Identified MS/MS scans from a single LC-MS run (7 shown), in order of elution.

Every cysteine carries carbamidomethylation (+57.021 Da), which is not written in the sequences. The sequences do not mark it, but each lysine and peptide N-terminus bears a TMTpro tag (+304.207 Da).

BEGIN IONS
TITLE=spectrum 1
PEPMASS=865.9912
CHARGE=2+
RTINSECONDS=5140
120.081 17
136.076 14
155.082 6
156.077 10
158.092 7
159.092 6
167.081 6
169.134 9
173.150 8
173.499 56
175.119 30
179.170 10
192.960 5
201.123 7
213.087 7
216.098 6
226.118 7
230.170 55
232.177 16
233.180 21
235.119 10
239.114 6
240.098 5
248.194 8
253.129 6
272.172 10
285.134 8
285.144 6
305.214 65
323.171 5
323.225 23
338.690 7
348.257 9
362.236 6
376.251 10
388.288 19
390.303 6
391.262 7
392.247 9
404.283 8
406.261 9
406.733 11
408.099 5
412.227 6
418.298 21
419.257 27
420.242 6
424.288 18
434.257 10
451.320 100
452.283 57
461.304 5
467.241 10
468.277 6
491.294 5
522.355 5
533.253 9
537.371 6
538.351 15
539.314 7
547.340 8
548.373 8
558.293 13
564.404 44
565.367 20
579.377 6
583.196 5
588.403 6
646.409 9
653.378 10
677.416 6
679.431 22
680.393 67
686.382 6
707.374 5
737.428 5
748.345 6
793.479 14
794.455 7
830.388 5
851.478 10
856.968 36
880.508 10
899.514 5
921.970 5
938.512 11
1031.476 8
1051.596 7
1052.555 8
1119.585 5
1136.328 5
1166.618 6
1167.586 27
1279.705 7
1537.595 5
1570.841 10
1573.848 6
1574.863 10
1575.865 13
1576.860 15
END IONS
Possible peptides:
1. FIDLSGDDIK 0.99
Modified residues: only the fixed ones | From protein: Synapse differentiation-inducing gene protein 1 (Syndig1, Q58DZ9)
Fragment matches: 120.081 is imm(F), 305.214 is intact tag, 424.288 is a1, 451.320 is y1, 452.283 is b1, 537.371 is a2, 564.404 is y2, 565.367 is b2, 679.431 is y3, 680.393 is b3, 793.479 is b4, 794.455 is y4, 851.478 is y5, 880.508 is b5, 938.512 is y6, 1051.596 is y7, 1052.555 is b7, 1166.618 is y8, 1167.586 is b8, 1279.705 is y9

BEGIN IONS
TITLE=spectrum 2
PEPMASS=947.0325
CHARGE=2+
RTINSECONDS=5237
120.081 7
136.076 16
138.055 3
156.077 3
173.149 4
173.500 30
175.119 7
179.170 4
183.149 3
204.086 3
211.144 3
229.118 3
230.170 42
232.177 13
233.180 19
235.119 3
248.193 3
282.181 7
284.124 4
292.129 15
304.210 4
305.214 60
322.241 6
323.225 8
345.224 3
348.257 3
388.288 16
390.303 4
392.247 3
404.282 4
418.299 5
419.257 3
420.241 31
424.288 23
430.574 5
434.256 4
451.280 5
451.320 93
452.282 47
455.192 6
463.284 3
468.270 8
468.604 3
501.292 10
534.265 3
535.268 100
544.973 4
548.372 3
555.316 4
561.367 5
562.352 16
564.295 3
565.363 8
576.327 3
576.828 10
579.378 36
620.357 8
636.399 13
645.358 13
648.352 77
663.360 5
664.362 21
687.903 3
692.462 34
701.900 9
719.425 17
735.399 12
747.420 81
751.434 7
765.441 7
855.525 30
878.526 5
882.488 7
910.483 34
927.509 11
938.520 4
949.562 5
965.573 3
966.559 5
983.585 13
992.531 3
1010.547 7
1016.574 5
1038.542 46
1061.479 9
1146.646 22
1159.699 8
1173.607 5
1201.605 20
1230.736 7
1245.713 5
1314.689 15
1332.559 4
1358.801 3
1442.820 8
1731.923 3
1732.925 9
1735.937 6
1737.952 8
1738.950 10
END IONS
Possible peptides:
1. DDLVYQYLQK 0.99
Modified residues: only the fixed ones | From protein: NHL repeat containing 2 (Nhlrc2, A0ABK0M4I3)
Fragment matches: 136.076 is imm(Y), 229.118 is internal DL, 292.129 is internal YQ, 305.214 is intact tag, 392.247 is a1, 420.241 is b1, 451.320 is y1, 455.192 is internal YQY, 535.268 is b2, 561.367 is y2-H2O, 562.352 is y2-NH3, 579.378 is y2, 620.357 is a3, 648.352 is b3, 692.462 is y3, 719.425 is a4, 747.420 is b4, 855.525 is y4, 882.488 is a5, 910.483 is b5, 938.520 is parent-NH3 2+, 966.559 is y5-NH3, 983.585 is y5, 1010.547 is a6, 1038.542 is b6, 1146.646 is y6, 1173.607 is a7, 1201.605 is b7, 1245.713 is y7, 1314.689 is b8, 1358.801 is y8

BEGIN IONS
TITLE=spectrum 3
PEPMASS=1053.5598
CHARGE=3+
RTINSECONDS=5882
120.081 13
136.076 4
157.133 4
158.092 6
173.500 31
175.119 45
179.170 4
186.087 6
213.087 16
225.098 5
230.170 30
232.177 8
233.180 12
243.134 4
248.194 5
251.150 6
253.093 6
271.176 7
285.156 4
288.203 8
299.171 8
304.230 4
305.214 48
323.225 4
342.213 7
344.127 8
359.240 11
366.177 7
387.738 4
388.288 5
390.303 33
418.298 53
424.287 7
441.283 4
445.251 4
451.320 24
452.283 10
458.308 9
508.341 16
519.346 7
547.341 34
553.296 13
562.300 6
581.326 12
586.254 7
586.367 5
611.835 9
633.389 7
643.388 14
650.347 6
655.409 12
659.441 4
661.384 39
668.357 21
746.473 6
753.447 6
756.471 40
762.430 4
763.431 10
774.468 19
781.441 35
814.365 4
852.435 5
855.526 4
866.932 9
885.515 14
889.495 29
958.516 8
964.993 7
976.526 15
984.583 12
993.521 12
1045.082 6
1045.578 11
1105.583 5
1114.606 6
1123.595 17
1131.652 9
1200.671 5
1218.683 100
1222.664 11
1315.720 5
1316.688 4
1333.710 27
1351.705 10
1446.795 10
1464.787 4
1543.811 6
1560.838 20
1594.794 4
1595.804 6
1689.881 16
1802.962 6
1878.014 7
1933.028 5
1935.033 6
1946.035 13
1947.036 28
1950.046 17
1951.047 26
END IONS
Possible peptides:
1. FESIPDMLELDHLTVSGDVTFGK 0.99
Modified residues: only the fixed ones | From protein: UTP--glucose-1-phosphate uridylyltransferase (Ugp2, A0A9K3Y8H8)
Fragment matches: 120.081 is imm(F), 305.214 is intact tag, 424.287 is a1, 451.320 is y1, 452.283 is b1, 508.341 is y2, 581.326 is b2, 650.347 is b3-H2O, 655.409 is y3, 668.357 is b3, 753.447 is a4, 763.431 is b4-H2O, 781.441 is b4, 855.526 is y5, 993.521 is b6, 1114.606 is y8, 1594.794 is b11, 1595.804 is b11 13C
Probably co-isolated: LENIDSFVELGQVALR (2+, m/z 1054.09): 175.119 is y1, 288.203 is y2, 359.240 is y3, 458.308 is y4, 547.341 is b2, 586.367 is y5, 643.388 is y6, 661.384 is b3, 756.471 is y7, 774.468 is b4, 885.515 is y8, 889.495 is b5, 976.526 is b6, 984.583 is y9, 1123.595 is b7, 1131.652 is y10, 1218.683 is y11, 1222.664 is b8, 1333.710 is y12, 1351.705 is b9, 1446.795 is y13, 1464.787 is b10, 1560.838 is y14, 1689.881 is y15

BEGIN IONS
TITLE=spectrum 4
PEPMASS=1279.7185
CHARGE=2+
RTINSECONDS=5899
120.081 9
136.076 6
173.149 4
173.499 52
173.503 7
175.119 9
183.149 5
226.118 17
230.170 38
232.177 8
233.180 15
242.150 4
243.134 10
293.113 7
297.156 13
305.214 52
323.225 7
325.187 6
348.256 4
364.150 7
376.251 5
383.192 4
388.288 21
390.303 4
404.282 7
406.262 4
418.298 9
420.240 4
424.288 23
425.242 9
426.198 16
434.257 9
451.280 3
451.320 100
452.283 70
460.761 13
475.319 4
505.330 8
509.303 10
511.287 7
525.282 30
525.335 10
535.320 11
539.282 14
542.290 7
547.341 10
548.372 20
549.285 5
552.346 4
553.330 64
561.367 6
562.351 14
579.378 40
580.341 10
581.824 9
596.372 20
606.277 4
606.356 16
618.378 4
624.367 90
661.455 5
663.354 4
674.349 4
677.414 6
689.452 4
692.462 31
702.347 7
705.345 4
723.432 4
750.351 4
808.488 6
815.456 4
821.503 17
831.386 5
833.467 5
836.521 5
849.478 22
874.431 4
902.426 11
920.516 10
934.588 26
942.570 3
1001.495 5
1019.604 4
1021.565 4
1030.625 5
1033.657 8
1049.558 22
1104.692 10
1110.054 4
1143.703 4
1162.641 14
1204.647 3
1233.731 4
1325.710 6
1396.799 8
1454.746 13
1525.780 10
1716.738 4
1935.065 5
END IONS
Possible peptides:
1. FTAPQAELYEAVLEIQK 0.99
Modified residues: only the fixed ones | From protein: Xaa-Pro aminopeptidase 3 (Xpnpep3, B5DEQ3)
Fragment matches: 120.081 is imm(F), 136.076 is imm(Y), 226.118 is internal PQ, 242.150 is internal IQ, 243.134 is internal EL, 293.113 is internal YE, 297.156 is internal APQ, 305.214 is intact tag, 364.150 is internal YEA, 424.288 is a1, 426.198 is internal PQAE, 451.320 is y1, 452.283 is b1, 525.335 is a2, 535.320 is b2-H2O, 539.282 is internal PQAEL, 553.330 is b2, 561.367 is y2-H2O, 562.351 is y2-NH3, 579.378 is y2, 596.372 is a3, 606.356 is b3-H2O, 624.367 is b3, 692.462 is y3, 702.347 is internal PQAELY, 821.503 is y4, 849.478 is b5, 920.516 is b6, 934.588 is y5, 1021.565 is a7, 1033.657 is y6, 1049.558 is b7, 1104.692 is y7, 1162.641 is b8, 1233.731 is y8, 1325.710 is b9, 1396.799 is y9, 1454.746 is b10, 1525.780 is b11, 1935.065 is y14

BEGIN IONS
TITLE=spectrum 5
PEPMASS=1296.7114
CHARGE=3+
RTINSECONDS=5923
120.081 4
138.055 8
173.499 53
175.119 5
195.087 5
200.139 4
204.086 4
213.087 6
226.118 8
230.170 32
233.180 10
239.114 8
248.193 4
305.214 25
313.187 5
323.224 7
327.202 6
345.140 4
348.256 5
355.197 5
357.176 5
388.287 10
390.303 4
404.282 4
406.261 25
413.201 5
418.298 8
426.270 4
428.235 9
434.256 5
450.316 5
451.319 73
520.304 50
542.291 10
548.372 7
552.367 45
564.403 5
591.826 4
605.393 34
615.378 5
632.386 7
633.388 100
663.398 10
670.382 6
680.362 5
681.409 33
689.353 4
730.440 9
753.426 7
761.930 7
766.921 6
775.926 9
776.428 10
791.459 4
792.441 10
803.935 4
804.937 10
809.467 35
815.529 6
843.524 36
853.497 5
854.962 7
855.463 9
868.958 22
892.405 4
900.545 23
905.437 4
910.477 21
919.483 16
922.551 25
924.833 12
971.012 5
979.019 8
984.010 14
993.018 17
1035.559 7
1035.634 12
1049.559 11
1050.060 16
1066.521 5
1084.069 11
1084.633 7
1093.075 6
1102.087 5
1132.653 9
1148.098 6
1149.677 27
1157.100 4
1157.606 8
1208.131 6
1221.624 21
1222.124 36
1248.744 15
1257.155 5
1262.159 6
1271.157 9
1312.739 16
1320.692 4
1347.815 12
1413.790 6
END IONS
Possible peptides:
1. TNLPLGPSIDTHGETFLSQEVVVNLLQETK 0.99
Modified residues: only the fixed ones | From protein: Exocyst complex component 5 (Exoc5, P97878)
Fragment matches: 120.081 is imm(F), 195.087 is internal HG, 239.114 is internal TH, 305.214 is intact tag, 313.187 is internal VVN, 327.202 is internal VNL, 345.140 is internal SQE, 355.197 is internal LGPS, 357.176 is internal QEV, 406.261 is b1, 413.201 is internal PSID, 426.270 is internal VVNL, 451.319 is y1, 520.304 is b2, 552.367 is y2, 605.393 is a3, 615.378 is b3-H2O, 633.388 is b3, 663.398 is y3-H2O, 681.409 is y3, 730.440 is b4, 766.921 is b12-H2O 2+, 775.926 is b12 2+, 776.428 is b12 2+ 13C, 791.459 is y4-H2O, 792.441 is y4-NH3, 809.467 is y4, 815.529 is a5, 843.524 is b5, 868.958 is b14 2+, 900.545 is b6, 910.477 is b15-H2O 2+, 919.483 is b15 2+, 922.551 is y5, 984.010 is b16-H2O 2+, 993.018 is b16 2+, 1035.634 is y6, 1049.559 is b17 2+, 1050.060 is b17 2+ 13C, 1084.069 is b18-H2O 2+, 1084.633 is b8, 1093.075 is b18 2+, 1132.653 is y7-NH3, 1148.098 is b19-H2O 2+, 1149.677 is y7, 1157.100 is b19 2+, 1157.606 is b19 2+ 13C, 1221.624 is b20 2+, 1222.124 is b20 2+ 13C, 1248.744 is y8, 1262.159 is b21-H2O 2+, 1271.157 is b21 2+, 1312.739 is b10, 1320.692 is b22 2+, 1347.815 is y9, 1413.790 is b11

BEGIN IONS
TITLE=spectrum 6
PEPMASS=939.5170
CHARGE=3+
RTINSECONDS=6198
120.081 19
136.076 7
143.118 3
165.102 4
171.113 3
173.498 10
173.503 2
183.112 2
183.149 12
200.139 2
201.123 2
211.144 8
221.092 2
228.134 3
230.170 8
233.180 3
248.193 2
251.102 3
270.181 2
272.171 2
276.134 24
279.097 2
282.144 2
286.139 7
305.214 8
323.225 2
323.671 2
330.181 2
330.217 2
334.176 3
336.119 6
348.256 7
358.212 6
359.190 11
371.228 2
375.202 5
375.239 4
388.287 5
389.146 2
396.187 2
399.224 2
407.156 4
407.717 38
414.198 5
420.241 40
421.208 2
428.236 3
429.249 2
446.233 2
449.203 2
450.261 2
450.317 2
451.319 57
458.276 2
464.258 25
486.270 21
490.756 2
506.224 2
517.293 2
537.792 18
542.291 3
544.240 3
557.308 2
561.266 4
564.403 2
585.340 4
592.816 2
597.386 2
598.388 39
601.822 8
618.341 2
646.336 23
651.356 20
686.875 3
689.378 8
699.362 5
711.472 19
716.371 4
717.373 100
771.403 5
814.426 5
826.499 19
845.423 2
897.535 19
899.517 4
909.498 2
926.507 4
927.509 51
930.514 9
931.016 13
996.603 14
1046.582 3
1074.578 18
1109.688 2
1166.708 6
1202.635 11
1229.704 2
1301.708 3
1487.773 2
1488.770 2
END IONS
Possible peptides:
1. DPEAPIFQVADYGIVADLFK 0.99
Modified residues: only the fixed ones | From protein: Electron transfer flavoprotein subunit alpha, mitochondrial (Etfa, P13803)
Fragment matches: 120.081 is imm(F), 136.076 is imm(Y), 143.118 is internal VA-CO, 171.113 is internal VA, 183.149 is internal PI-CO, 200.139 is internal QV-CO, 211.144 is internal PI, 221.092 is internal YG, 228.134 is internal QV, 251.102 is internal DY-CO, 270.181 is internal GIV, 276.134 is internal FQ, 279.097 is internal DY, 286.139 is internal VAD, 305.214 is intact tag, 334.176 is internal YGI, 336.119 is internal DYG, 358.212 is internal PIF, 375.202 is internal FQV, 399.224 is internal IVAD, 407.156 is internal ADYG, 414.198 is internal QVAD, 420.241 is b1, 429.249 is internal APIF, 449.203 is internal VADY, 451.319 is y1, 486.270 is internal PIFQ, 517.293 is b2, 585.340 is internal PIFQV, 598.388 is y2, 618.341 is a3, 646.336 is b3, 689.378 is a4, 699.362 is b4-H2O, 711.472 is y3, 717.373 is b4, 814.426 is b5, 826.499 is y4, 897.535 is y5, 899.517 is a6, 909.498 is b6-H2O, 927.509 is b6, 996.603 is y6, 1046.582 is a7, 1074.578 is b7, 1109.688 is y7, 1166.708 is y8, 1202.635 is b8, 1301.708 is b9, 1487.773 is b11, 1488.770 is b11 13C

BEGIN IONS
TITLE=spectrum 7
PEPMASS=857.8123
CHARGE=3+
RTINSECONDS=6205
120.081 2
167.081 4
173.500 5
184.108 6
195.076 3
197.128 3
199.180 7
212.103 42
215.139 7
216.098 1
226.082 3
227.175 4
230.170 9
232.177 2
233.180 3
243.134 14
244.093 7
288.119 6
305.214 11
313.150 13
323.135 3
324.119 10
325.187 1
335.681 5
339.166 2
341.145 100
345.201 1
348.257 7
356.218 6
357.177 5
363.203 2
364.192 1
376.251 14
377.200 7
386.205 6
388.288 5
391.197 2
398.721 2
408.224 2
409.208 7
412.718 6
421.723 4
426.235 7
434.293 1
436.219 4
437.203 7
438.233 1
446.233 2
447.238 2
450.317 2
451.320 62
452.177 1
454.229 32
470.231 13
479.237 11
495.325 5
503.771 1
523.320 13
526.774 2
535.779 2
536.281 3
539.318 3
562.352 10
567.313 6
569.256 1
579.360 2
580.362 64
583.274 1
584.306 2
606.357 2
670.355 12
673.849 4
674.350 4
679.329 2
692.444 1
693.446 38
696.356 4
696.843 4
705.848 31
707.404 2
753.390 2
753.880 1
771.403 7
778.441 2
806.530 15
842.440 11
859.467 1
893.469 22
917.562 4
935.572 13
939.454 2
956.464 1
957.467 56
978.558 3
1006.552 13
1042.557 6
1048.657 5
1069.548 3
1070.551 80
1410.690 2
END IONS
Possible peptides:
1. AFM(ox)TADLPNELIELLEK 0.99
Modified residues: oxidation on M3 | From protein: Clathrin heavy chain 1 (Cltc, P11442)
Fragment matches: 120.081 is imm(F), 184.108 is internal PN-CO, 199.180 is internal LI-CO, 212.103 is internal PN, 215.139 is internal EL-CO, 216.098 is internal NE-CO, 226.082 is internal NE-H2O, 227.175 is internal LI, 243.134 is internal EL, 244.093 is internal NE, 288.119 is internal TAD, 305.214 is intact tag, 323.135 is internal PNE-H2O, 325.187 is internal LPN, 339.166 is internal NEL-H2O, 341.145 is internal PNE, 348.257 is a1, 356.218 is internal ELI, 357.177 is internal NEL, 376.251 is b1, 434.293 is y1-NH3, 451.320 is y1, 454.229 is internal LPNE, 495.325 is a2, 523.320 is b2, 562.352 is y2-H2O, 567.313 is internal PNELI, 580.362 is y2, 606.357 is b3-CH4SO, 670.355 is b3, 693.446 is y3, 696.356 is internal PNELIE, 707.404 is b4-CH4SO, 753.390 is b4-H2O, 771.403 is b4, 778.441 is b5-CH4SO, 806.530 is y4, 842.440 is b5, 893.469 is b6-CH4SO, 917.562 is y5-H2O, 935.572 is y5, 939.454 is b6-H2O, 957.467 is b6, 1006.552 is b7-CH4SO, 1042.557 is a7, 1048.657 is y6, 1070.551 is b7, 1410.690 is b10

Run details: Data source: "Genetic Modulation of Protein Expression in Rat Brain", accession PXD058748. The sample was obtained from Rattus norvegicus. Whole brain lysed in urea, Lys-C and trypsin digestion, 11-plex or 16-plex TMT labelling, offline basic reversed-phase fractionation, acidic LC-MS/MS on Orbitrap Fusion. The sample: material: whole brain. Protease for the digest: trypsin. Acquisition details: instrument Orbitrap Fusion, fragmentation HCD.